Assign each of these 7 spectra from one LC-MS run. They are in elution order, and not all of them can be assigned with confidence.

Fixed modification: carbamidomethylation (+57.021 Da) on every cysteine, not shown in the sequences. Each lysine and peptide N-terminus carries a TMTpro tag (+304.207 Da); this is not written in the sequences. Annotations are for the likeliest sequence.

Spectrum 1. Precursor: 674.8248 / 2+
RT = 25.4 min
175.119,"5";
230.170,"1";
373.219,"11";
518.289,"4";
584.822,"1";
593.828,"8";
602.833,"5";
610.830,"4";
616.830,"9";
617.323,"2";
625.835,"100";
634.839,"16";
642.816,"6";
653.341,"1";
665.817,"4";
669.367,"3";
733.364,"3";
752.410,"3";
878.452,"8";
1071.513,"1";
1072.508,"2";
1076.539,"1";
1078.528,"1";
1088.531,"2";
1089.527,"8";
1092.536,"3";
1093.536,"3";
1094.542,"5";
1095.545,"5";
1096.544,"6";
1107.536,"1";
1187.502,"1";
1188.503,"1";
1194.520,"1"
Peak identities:
- y(1) +R, 175.119
- y(3) +PT, 373.219
- b(4), 653.341
- b(5) +V, 752.410
- b(7)-H3PO4, 878.452
- b(9)-H3PO4, 1076.539
- precursor-H3PO4^2+, 625.835
- precursor-H2O^2+, 665.817
Possible identities:
- SSSSVGS[Phospho]PTR | 0.90
Error: -0.4 ppm
Share of listed intensity explained: 56%
Backbone bonds with an ion: 4 of 9

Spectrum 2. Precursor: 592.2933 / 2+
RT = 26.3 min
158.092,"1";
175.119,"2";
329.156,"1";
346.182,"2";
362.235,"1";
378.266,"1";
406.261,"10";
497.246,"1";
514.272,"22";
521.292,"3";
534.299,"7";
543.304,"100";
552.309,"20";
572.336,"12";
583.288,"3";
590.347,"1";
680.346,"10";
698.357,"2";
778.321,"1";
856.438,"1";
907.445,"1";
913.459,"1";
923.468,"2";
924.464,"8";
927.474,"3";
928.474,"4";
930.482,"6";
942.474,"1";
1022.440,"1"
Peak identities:
- y(1) +R, 175.119
- y(4) +GGG, 346.182
- y(6) +PA, 514.272
- y(8) +PS[Phospho], 778.321
- b(1) +T, 406.261
- y(1)-NH3, 158.092
- y(4)-NH3, 329.156
- y(6)-NH3, 497.246
- y(8)-H3PO4, 680.346
- b(3)-H3PO4, 572.336
- a(1), 378.266
- precursor-H3PO4^2+, 543.304
- precursor-H2O^2+, 583.288
Possible identities:
- TPS[Phospho]PAGGGR | 0.99
Error: +0.1 ppm
Share of listed intensity explained: 73%
Backbone bonds with an ion: 4 of 8

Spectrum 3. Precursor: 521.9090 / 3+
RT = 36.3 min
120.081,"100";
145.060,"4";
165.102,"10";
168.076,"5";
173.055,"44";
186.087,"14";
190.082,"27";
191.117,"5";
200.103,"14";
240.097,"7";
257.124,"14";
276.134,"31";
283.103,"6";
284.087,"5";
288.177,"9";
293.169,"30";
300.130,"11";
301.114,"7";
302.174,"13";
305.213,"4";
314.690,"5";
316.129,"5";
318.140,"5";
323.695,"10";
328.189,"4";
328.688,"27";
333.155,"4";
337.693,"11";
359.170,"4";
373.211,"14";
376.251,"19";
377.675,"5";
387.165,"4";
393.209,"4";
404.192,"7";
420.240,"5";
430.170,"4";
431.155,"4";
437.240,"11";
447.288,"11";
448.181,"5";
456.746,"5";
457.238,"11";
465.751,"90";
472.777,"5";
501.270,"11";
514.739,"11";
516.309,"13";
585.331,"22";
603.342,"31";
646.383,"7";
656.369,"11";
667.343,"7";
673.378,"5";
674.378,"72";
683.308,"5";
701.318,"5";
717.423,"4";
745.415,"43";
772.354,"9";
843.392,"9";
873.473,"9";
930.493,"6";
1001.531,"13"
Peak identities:
- y(2) +GN, 190.082
- y(3) +Q, 318.140
- b(1) +A, 376.251
- b(2) +A, 447.288
- b(4) +S[Phospho]S, 701.318
- b(5) +A, 772.354
- b(6) +A, 843.392
- y(2)-NH3, 173.055
- y(3)-H2O, 300.130
- y(3)-NH3, 301.114
- y(4)-NH3, 448.181
- b(3)-H3PO4, 516.309
- b(4)-H3PO4, 603.342
- b(4)-H2O, 683.308
- b(5)-H3PO4, 674.378
- b(6)-H3PO4, 745.415
- b(7)-H3PO4, 873.473
- b(8)-H3PO4, 930.493
- b(9)-H3PO4, 1001.531
- int(QG), 186.087
- int(AQ), 200.103
- int(AQG), 257.124
- int(FQ), 276.134
- int(FQG), 333.155
- int(QGAF), 404.192
- immonium F, 120.081
- tag ion, 305.213
Possible identities:
- AAS[Phospho]SAAQGAFQGN | 0.90
- AASS[Phospho]AAQGAFQGN | 0.10
Error: +0.1 ppm
Share of listed intensity explained: 57%
Backbone bonds with an ion: 7 of 12

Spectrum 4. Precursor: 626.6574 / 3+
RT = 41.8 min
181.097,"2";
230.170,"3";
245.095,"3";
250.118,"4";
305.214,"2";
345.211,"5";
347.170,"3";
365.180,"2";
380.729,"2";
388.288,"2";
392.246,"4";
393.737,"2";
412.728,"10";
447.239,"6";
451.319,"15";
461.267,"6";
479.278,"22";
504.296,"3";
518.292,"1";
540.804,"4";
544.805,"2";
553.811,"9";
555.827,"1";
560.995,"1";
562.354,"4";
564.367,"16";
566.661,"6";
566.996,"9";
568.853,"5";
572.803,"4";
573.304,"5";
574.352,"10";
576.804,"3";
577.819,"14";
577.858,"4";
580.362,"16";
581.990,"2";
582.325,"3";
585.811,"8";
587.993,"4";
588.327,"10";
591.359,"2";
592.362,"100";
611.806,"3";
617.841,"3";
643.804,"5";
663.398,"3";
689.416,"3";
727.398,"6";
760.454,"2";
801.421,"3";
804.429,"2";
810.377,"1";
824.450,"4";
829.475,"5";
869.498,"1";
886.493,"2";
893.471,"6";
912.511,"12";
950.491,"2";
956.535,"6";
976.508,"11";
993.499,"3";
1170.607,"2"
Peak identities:
- y(1) +K, 451.319
- y(2) +E, 580.362
- y(3) +M[Oxidation], 727.398
- y(4) +P, 824.450
- y(4)^2+, 412.728
- y(8)^2+, 643.804
- b(1) +S, 392.246
- b(2) +S, 479.278
- b(3) +L, 592.362
- b(4) +P, 689.416
- y(2)-H2O, 562.354
- y(3)-CH4SO, 663.398
- y(4)-CH4SO, 760.454
- y(4)-CH4SO^2+, 380.729
- y(5)-H3PO4, 893.471
- y(5)-H3PO4^2+, 447.239
- y(8)-CH4SO^2+, 611.806
- b(2)-H2O, 461.267
- b(3)-H2O, 574.352
- b(6)-H2O, 869.498
- b(7)-H3PO4, 956.535
- a(3), 564.367
- int(PM[Oxidation]), 245.095
- tag ion, 305.214
Possible identities:
- SSLPPTS[Phospho]PM[Oxidation]EK | 0.98
Error: +0.1 ppm
Share of listed intensity explained: 60%
Backbone bonds with an ion: 8 of 10

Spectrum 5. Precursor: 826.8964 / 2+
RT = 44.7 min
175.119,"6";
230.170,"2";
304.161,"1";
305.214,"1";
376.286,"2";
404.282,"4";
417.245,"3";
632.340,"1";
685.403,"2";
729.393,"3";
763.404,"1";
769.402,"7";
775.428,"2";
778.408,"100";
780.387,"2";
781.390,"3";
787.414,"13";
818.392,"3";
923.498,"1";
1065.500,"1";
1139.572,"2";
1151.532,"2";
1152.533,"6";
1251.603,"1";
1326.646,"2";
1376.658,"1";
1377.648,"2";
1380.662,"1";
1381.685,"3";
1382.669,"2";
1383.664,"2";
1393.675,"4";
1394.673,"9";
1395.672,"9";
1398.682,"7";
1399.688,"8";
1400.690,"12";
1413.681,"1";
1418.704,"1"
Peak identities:
- y(1) +R, 175.119
- y(2) +E, 304.161
- y(3) +I, 417.245
- y(6) +FSE, 780.387
- b(1) +V, 404.282
- y(10)-H3PO4, 1151.532
- b(5)-H3PO4, 775.428
- a(1), 376.286
- tag ion, 305.214
Possible identities:
- VSSQS[Phospho]FSEIER | 0.40
- VSS[Phospho]QSFSEIER | 0.25
- VS[Phospho]SQSFSEIER | 0.25

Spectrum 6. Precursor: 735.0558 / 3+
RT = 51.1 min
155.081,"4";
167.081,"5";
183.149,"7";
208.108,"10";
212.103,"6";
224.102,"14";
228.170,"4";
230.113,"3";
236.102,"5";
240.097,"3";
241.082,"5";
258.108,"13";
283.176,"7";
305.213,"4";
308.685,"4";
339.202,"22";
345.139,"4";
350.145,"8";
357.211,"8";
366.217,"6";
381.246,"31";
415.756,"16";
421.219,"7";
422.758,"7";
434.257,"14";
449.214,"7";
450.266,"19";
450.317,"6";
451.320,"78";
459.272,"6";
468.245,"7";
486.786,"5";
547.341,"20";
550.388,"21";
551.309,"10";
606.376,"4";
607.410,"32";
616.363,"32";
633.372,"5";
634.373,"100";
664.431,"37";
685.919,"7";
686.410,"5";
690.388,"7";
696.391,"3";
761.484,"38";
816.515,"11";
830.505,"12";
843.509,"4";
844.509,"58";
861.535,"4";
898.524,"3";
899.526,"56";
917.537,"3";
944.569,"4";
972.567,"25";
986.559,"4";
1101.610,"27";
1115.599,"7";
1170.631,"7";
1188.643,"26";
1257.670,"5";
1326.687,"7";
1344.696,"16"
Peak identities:
- y(1) +K, 451.320
- y(2) +V, 550.388
- y(3) +G, 607.410
- y(4) +G, 664.431
- y(5) +P, 761.484
- y(5)^2+, 381.246
- b(1) +E, 434.257
- b(2) +L, 547.341
- b(3) +S, 634.373
- b(5) +PL, 844.509
- b(6) +Q, 972.567
- b(7) +E, 1101.610
- b(8) +S, 1188.643
- y(6)-H3PO4, 830.505
- y(6)-H3PO4^2+, 415.756
- y(7)-H3PO4, 917.537
- y(7)-H3PO4^2+, 459.272
- b(3)-H2O, 616.363
- b(8)-H2O, 1170.631
- b(9)-H2O, 1257.670
- b(10)-H3PO4, 1344.696
- a(3), 606.376
- a(5), 816.515
- a(6), 944.569
- int(PG), 155.081
- int(PGG), 212.103
- int(QE-CO), 230.113
- int(QE-H2O), 240.097
- int(QE), 258.108
- int(PLQ), 339.202
- int(QES), 345.139
- int(PLQE), 468.245
- tag ion, 305.213
Possible identities:
- ELSPLQESSS[Phospho]PGGVK | 0.98
Error: +1.2 ppm
Share of listed intensity explained: 73%
Backbone bonds with an ion: 12 of 14

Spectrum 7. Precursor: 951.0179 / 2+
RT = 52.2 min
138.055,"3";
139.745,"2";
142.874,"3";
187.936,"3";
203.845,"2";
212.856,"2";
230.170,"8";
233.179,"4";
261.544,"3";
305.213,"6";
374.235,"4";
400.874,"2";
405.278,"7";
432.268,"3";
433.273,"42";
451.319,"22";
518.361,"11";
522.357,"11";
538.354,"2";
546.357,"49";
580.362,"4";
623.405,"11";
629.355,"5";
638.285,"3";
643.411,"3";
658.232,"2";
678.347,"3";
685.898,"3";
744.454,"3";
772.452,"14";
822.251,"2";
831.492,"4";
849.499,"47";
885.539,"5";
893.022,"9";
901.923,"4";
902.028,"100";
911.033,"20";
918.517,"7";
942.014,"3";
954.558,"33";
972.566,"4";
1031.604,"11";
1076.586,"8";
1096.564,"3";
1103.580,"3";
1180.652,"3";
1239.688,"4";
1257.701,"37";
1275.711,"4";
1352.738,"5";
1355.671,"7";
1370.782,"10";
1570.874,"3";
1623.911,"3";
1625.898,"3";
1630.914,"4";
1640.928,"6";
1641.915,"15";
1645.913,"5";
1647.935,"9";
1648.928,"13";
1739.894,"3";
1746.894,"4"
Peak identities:
- y(1) +K, 451.319
- y(2) +A, 522.357
- y(3) +T, 623.405
- y(5) +PE, 849.499
- y(9), 1355.671
- y(9)^2+, 678.347
- b(1) +Q, 433.273
- b(2) +L, 546.357
- b(3) +P, 643.411
- b(4) +E, 772.452
- b(5) +L, 885.539
- y(5)-H2O, 831.492
- y(6)-H3PO4, 918.517
- y(7)-H3PO4, 1031.604
- y(9)-H3PO4, 1257.701
- y(9)-H3PO4^2+, 629.355
- y(10)-H3PO4, 1370.782
- y(10)-H3PO4^2+, 685.898
- b(6)-H3PO4, 954.558
- b(8)-H3PO4, 1180.652
- b(10)-H3PO4, 1352.738
- a(1), 405.278
- a(2), 518.361
- a(4), 744.454
- precursor-H3PO4^2+, 902.028
- precursor-H2O^2+, 942.014
- tag ion, 305.213
Possible identities:
- QLPELS[Phospho]PETAK | 0.99
Error: +0.5 ppm
Share of listed intensity explained: 72%
Backbone bonds with an ion: 9 of 10

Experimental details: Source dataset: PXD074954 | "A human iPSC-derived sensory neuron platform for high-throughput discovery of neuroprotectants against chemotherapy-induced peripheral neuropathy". Sample source (organism): Homo sapiens. Experimental condition: run type: fraction series; extract: Fe-NTA phosphopeptide enrichment; fraction: 8. Enzyme used for proteolysis: trypsin. The peptide ions were fragmented by HCD; the mass spectrometer was Orbitrap Ascend.